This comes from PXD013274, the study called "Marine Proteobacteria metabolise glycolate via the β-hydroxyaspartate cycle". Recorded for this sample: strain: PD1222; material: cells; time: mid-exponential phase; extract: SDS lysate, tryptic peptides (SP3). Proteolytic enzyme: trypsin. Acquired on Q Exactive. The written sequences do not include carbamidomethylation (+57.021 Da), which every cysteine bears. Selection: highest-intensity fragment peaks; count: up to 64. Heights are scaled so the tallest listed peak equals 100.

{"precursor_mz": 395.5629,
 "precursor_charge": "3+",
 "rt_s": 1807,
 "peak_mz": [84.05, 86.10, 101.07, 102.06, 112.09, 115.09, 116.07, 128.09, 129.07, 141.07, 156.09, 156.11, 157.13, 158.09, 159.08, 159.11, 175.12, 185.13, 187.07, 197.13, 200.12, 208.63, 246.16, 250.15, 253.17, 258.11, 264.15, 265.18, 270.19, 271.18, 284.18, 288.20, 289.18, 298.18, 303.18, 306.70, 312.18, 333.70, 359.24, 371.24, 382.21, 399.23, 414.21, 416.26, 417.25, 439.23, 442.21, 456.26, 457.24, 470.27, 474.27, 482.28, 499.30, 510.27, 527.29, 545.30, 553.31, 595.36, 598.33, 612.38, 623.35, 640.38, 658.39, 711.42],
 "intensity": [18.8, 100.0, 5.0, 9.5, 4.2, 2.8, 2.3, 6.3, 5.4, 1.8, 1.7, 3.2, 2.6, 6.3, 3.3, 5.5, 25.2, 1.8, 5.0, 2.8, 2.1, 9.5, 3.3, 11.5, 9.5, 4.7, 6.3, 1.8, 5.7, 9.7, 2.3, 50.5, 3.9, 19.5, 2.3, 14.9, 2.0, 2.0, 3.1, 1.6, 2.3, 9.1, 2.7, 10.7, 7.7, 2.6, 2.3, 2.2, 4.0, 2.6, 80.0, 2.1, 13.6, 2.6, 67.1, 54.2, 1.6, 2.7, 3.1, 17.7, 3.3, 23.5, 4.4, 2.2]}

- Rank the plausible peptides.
  LREQLAGELR
Match confidence: 99%
Not ruled out: none

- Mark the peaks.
  175.12 [y1], 288.20 [y2], 417.25 [y3], 474.27 [y4], 545.30 [y5], 658.39 [y6], 270.19 [b2], 399.23 [b3], 200.12 [b3^2], 527.29 [b4], 264.15 [b4^2], 640.38 [b5], 711.42 [b6], 158.09 [y1-NH3], 271.18 [y2-NH3], 456.26 [y4-H2O], 457.24 [y4-NH3], 253.17 [b2-NH3], 382.21 [b3-NH3], 510.27 [b4-NH3], 623.35 [b5-NH3], 312.18 [b5-NH3^2], 371.24 [a3], 499.30 [a4], 612.38 [a5], 129.07 [int(AG)], 157.13 [int(LA-CO)], 159.08 [int(GE-CO)], 185.13 [int(LA)], 187.07 [int(GE)], 258.11 [int(EQ)], 414.21 [int(REQ)], 84.05 [imm(E-H2O)], 86.10 [imm(L/I)], 101.07 [imm(Q)], 102.06 [imm(E)], 112.09 [imm(R-NH3)]

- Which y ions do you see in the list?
  y1, y2, y3, y4, y5 and y6.